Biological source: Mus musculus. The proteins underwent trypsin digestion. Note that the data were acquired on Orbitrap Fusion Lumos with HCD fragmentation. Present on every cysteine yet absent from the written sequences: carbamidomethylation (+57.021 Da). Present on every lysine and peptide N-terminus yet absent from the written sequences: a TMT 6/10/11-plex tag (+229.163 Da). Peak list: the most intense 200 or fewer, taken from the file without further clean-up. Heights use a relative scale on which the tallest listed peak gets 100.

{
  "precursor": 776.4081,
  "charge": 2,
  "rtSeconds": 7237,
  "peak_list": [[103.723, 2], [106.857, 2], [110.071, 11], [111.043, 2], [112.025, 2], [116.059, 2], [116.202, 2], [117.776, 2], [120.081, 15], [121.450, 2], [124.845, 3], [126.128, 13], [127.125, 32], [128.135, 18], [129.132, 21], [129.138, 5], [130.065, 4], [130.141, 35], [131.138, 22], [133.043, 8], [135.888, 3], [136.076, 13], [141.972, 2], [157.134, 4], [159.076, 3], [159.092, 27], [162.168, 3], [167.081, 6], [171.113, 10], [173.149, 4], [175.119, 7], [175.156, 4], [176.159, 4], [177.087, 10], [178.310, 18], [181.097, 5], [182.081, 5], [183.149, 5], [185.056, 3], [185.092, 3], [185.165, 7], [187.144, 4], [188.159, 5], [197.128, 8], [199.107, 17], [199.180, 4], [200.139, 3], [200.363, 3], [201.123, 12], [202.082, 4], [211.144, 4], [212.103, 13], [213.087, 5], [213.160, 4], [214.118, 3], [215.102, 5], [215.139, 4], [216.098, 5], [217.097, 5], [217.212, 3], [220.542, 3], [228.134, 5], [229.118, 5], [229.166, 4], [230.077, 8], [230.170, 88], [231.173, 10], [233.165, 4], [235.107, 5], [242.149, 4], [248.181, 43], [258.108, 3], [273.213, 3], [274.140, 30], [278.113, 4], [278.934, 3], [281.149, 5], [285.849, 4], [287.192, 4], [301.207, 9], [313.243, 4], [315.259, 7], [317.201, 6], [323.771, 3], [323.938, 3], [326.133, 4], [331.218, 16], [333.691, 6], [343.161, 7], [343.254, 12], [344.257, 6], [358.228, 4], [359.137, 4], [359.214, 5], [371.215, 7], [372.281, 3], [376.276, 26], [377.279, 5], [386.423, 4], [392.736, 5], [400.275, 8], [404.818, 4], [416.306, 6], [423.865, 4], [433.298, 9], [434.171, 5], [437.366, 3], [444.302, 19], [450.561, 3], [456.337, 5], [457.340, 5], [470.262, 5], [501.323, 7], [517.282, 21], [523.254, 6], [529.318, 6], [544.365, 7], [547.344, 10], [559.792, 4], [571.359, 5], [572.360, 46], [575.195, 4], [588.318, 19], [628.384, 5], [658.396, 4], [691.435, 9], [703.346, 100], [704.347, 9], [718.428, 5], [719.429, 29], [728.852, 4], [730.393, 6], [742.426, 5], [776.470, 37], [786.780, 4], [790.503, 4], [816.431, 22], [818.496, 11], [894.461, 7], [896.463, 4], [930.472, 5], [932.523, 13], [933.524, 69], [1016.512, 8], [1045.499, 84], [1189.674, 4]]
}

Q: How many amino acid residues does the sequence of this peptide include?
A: 12 residues long.

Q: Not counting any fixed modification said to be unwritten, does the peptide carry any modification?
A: No, there is none to report.

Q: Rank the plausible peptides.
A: ATDADINDILVY, probability 99%

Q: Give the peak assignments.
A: 126.128 -> reporter, 127.125 -> reporter, 128.135 -> reporter, 129.132 -> reporter, 129.138 -> reporter, 130.141 -> reporter, 131.138 -> reporter, 136.076 -> Y immonium, 182.081 -> y1+, 230.170 -> whole tag, 231.173 -> whole tag isotope, 273.213 -> a1+, 281.149 -> y2+, 301.207 -> b1+, 343.161 -> internal DIN, 517.282 -> b3+, 588.318 -> b4+, 703.346 -> b5+, 704.347 -> b5+ isotope, 816.431 -> b6+, 930.472 -> b7+, 1045.499 -> b8+

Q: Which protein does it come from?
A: Cadherin-related family member 5 (Cdhr5, Q8VHF2), residues 154 to 165.

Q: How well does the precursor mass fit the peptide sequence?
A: The calculated m/z comes out at 776.4088, for an error of -0.9 ppm.

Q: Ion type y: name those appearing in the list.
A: y1 and y2.

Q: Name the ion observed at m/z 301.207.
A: m/z 301.207, ion b1+, the first residue (A), charge 1+.